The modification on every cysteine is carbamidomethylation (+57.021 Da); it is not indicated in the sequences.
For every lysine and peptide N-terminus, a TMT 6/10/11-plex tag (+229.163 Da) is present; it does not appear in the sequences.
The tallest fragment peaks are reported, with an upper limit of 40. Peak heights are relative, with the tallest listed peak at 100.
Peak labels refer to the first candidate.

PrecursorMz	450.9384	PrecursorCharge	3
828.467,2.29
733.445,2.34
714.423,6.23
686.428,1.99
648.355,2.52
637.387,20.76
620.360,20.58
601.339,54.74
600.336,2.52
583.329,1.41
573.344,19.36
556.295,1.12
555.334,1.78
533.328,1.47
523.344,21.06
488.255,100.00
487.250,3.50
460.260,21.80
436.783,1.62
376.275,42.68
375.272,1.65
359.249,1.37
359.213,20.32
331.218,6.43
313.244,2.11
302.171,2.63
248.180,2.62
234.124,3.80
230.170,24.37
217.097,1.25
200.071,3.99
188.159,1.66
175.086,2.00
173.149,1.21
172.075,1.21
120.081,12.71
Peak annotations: b2+ 488.255 | b3+ 601.339 | y1+ 376.275 | cleaved tag 230.170 | a2+ 460.260 | y2+ 523.344 | y3+ 637.387 | y3-NH3+ 620.360 | b1+ 359.213 | a3+ 573.344 | F immonium 120.081 | a1+ 331.218 | b4+ 714.423 | y4-NH3+ 733.445 | b5+ 828.467 | a4+ 686.428 | b3-H2O+ 583.329 | y1-NH3+ 359.249
Proposed sequence: EELINFK [very strong]
Calculated mass: 1349.7960 Da; Share of listed intensity explained: 91%; Bond coverage: 6 of 6; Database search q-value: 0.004; Protein: Sorting nexin-5 (SNX5, Q9Y5X3); Protein positions: 359-365; Organism: Homo sapiens; Order taken from the database: none

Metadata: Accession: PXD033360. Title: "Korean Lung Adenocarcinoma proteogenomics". Sample organism: Homo sapiens. The sample: material: lung tissue; clinical group: never-smoker lung adenocarcinoma without EGFR or ALK alteration; extract: tryptic peptides, high-pH reversed-phase fraction, global proteome; fraction: 21. Protease: trypsin. Acquired on Q Exactive with HCD.